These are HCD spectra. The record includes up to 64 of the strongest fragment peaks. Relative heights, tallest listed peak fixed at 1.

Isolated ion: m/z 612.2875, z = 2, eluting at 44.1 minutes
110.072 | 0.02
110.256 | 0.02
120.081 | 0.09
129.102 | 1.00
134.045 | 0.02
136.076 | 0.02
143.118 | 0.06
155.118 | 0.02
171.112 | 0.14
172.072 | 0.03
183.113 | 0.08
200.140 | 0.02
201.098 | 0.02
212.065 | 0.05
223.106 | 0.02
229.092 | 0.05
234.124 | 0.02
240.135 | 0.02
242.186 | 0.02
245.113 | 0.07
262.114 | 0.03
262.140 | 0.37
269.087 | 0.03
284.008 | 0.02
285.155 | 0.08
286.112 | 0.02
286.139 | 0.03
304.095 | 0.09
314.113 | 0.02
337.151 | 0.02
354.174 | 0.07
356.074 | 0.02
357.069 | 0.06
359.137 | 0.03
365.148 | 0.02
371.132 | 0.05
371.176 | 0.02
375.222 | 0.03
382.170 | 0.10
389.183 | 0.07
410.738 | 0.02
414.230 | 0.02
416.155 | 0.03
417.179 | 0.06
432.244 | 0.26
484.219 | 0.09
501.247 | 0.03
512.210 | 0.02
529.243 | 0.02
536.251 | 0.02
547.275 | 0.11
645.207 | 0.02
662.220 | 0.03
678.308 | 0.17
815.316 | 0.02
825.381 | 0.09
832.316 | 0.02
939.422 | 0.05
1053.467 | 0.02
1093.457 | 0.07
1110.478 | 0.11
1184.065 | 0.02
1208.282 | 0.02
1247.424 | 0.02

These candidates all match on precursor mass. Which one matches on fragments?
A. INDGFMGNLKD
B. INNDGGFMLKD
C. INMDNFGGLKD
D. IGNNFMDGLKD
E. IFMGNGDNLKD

IGNNFMDGLKD, listed as D. How many b and y ions does each candidate match? 4 for A, 4 for B, 5 for C, 12 for D and 4 for E.

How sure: 99%
Peak labels:
134.05,y1+
262.14,y2+
375.22,y3+
432.24,y4+
547.28,y5+
678.31,y6+
825.38,y7+
939.42,y8+
1053.47,y9+
1110.48,y10+
171.11,b2+
285.16,b3+
245.11,y2-NH3+
414.23,y4-H2O+
1093.46,y10-NH3+
382.17,b4-NH3+
529.24,b5-NH3+
143.12,a2+
172.07,internal-GN
201.10,internal-NN-CO
229.09,internal-NN
242.19,internal-LK
286.11,internal-GNN
286.14,internal-DGL
304.10,internal-MDG
417.18,internal-MDGL
120.08,immonium F